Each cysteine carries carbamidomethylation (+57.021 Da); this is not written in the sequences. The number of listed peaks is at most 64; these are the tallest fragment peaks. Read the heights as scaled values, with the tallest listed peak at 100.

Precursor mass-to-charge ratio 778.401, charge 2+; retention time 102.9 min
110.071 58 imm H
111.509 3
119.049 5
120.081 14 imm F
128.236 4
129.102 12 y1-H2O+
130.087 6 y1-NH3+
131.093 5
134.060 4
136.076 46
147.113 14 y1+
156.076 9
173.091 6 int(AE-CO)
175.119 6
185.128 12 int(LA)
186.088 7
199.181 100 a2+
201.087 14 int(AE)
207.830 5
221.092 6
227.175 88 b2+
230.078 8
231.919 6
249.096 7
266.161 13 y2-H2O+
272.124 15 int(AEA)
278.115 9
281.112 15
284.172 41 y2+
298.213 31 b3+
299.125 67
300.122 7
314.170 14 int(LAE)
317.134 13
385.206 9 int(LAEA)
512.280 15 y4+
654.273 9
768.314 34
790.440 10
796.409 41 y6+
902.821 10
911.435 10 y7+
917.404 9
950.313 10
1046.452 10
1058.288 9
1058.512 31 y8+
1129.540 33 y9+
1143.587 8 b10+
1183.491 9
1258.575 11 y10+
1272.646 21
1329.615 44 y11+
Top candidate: LLAEAFDHFVEHK 99%
PTMs: none
Elemental formula: C73H106N18O20
Theoretical neutral mass: 1554.7831 Da
Intensity explained: 64%
Bond coverage: 10 of 12
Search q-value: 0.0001
Neutral mass: 1554.787 Da
Order not fixed by the main ion series: H8-F9

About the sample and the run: Peptides were generated by digestion with trypsin.